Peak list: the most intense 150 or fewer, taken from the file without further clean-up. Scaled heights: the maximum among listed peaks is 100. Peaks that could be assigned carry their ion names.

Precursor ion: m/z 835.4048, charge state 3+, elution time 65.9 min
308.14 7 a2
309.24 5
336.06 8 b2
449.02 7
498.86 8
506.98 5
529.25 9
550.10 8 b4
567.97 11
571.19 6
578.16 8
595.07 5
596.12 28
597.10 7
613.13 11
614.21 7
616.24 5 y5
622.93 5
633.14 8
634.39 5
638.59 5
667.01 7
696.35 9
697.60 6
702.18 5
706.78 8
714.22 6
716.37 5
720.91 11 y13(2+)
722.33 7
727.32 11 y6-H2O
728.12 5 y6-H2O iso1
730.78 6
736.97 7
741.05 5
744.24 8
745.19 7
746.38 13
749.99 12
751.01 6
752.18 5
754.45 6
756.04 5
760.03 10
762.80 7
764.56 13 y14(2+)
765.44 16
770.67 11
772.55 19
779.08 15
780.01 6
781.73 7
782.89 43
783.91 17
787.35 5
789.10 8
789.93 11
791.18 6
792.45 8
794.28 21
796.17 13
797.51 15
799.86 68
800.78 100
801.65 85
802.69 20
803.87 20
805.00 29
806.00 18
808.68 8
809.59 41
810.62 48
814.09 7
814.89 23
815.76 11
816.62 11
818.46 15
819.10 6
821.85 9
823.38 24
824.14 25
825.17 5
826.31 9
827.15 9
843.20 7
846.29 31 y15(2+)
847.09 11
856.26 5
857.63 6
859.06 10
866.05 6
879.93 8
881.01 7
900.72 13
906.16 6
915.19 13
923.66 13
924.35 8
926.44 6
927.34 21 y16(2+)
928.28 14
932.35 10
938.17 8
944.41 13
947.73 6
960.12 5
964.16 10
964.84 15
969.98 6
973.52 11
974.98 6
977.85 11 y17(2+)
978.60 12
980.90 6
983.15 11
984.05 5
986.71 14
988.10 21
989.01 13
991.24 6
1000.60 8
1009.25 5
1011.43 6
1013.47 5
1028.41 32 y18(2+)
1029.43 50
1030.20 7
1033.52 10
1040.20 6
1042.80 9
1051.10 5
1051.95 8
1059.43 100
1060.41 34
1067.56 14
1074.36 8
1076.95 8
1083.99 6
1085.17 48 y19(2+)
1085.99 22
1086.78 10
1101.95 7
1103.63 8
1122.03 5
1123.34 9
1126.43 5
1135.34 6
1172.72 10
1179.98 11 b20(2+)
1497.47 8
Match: [+57.0215]-DYLTTYYSFHSGPVAEQEIVK
Estimated confidence: 65%
Also possible: D[+57.0215]YLTTYYSFHSGPVAEQEIVK [5%]
Same sequence; the site is what is uncertain.
Measured neutral mass: 2503.193 Da

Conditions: Conditions of this sample: material: liver. Digest: trypsin. Frag. method: CID. Fragment m/z values are accurate only to about 0.5.